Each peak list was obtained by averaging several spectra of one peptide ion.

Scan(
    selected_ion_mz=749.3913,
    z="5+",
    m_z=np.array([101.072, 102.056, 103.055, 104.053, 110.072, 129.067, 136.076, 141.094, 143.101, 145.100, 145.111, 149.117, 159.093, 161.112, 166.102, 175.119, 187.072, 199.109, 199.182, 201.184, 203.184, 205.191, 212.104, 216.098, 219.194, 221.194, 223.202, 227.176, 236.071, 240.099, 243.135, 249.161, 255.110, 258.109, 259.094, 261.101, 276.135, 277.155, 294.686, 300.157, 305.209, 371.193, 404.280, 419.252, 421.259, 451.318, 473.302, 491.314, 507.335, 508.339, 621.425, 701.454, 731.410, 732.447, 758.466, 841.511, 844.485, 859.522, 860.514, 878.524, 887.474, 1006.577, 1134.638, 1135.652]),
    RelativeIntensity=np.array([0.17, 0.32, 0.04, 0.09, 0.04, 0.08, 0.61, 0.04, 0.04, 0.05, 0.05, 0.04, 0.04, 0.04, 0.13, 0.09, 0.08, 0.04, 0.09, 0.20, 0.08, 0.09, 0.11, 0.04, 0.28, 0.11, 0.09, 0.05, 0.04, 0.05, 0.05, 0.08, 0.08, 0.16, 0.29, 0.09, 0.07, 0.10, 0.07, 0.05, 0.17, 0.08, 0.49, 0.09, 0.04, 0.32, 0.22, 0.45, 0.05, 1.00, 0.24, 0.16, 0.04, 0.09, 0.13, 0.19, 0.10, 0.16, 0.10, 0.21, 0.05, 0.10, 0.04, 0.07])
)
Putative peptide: (+304.21)-VSPIGTFQNTDN(+0.98)GPNEEADALYLIEQLGK(+304.21), 70%; (+304.21)-VSPIGTFQNTDNGPN(+0.98)EEADALYLIEQLGK(+304.21), 10%; (+304.21)-VSPIGTFQN(+0.98)TDNGPNEEADALYLIEQLGK(+304.21), 10%
Positional isomers that this scan does not fully resolve.
Protein: N-ethylmaleimide reductase (nemA, P77258) | Species: Escherichia coli
Peak assignments, taking the likeliest candidate: 508.339: y2 | 136.076: Imm-Y | 404.280: b1 | 491.314: b2 | 102.056: Imm-E | 451.318: y1 | 259.094: int. EE | 621.425: y3 | 473.302: b2-H2O | 878.524: y5 | 841.511: b6-H2O | 305.209: cleaved tag | 101.072: Imm-Q | 859.522: b6 | 258.109: int. EQ | 701.454: b4 | 758.466: b5 | 212.104: int. PN | 1006.577: b7 | 860.514: y5-H2O | 277.155: int. LY | 732.447: y4-NH3 | 199.182: int. LI-CO | 187.072: int. AD | 371.193: int. IEQ | 249.161: int. LY-CO | 276.135: int. FQ | 240.099: int. EQ-H2O | 300.157: int. DAL | 243.135: int. IE | 227.176: int. LI | 1134.638: b8 | 216.098: int. NT

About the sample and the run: organism=Escherichia coli. Fragmentation by HCD.